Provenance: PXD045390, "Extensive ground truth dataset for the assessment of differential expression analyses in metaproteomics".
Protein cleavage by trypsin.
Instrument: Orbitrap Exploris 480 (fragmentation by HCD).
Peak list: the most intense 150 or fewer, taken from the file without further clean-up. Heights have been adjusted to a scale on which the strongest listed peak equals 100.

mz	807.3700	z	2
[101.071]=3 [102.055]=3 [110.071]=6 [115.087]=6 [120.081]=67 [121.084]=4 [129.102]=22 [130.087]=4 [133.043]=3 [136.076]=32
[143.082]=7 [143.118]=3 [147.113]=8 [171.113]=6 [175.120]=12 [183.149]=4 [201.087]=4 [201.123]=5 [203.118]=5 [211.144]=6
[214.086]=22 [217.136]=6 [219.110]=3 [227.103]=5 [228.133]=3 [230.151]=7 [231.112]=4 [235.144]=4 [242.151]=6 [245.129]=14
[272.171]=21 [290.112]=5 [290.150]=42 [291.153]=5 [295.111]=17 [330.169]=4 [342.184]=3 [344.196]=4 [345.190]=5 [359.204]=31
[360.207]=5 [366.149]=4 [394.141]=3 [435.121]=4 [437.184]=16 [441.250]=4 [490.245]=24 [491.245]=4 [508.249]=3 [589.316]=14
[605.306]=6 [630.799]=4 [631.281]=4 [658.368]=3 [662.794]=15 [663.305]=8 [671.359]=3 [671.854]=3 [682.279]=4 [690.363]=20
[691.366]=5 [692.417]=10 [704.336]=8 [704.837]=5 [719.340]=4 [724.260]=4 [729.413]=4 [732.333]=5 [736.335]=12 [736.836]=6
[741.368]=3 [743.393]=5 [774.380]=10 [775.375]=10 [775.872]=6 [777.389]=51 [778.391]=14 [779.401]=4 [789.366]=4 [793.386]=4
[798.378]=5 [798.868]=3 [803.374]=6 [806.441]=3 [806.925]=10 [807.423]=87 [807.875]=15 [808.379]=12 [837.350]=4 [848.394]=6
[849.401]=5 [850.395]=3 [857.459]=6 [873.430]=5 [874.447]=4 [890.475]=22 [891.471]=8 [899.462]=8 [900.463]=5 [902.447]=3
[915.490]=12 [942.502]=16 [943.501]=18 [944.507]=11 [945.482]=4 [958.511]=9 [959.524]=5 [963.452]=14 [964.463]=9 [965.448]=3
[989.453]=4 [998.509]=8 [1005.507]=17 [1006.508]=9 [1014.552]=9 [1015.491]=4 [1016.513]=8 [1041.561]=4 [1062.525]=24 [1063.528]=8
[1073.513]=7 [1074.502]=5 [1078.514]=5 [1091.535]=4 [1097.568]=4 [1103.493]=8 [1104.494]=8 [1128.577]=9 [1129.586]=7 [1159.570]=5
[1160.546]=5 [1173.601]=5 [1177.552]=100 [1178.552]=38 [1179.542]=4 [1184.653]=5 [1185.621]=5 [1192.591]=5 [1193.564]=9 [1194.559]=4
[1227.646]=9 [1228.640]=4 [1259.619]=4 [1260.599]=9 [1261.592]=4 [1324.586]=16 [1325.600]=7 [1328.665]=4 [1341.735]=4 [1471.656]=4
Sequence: AAFM(ox)N(deam)GDLSTVMSPR [confident]
Elemental formula: C67H108N18O24S2
Calculated monoisotopic mass: 1612.7225 Da
Precursor error: +1.8 ppm
Matched intensity: 48%
Backbone bonds with an ion: 13 of 14
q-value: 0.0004
Interpreted peaks:
y(1) +R	175.120
y(2) +P	272.171
y(3) +S	359.204
y(4) +M	490.245
y(5) +V	589.316
y(6) +T	690.363
y(7) +S	777.389
y(8) +L	890.475
y(9) +D	1005.507
y(10) +G	1062.525
y(11) +N(deam)	1177.552
y(12) +M(ox)	1324.586
y(12)^2	662.794
y(13) +F	1471.656
y(13)^2	736.335
b(2) +AA	143.082
b(3) +F	290.150
b(4) +M(ox)	437.184
b(7) +N(deam)GD	724.260
b(8) +L	837.350
y(12)-CH4SO^2	630.799
y(13)-CH4SO^2	704.336
a(2)	115.087
precursor-CH4SO^2	775.375
internal LS	201.123
internal FM(ox)	295.111
internal AFM(ox)	366.149
internal M(ox)N(deam)GD	435.121
imm F	120.081
imm F 13C	121.084
b(3) 13C	291.153
y(3) 13C	360.207
y(4) 13C	491.245
y(6) 13C	691.366
y(13)-CH4SO^2 13C	704.837
y(13)^2 13C	736.836
precursor-CH4SO^2 13C	775.872
y(7) 13C	778.391
y(8) 13C	891.471
y(9) 13C	1006.508
y(10) 13C	1063.528
y(11) 13C	1178.552
y(12) 13C	1325.600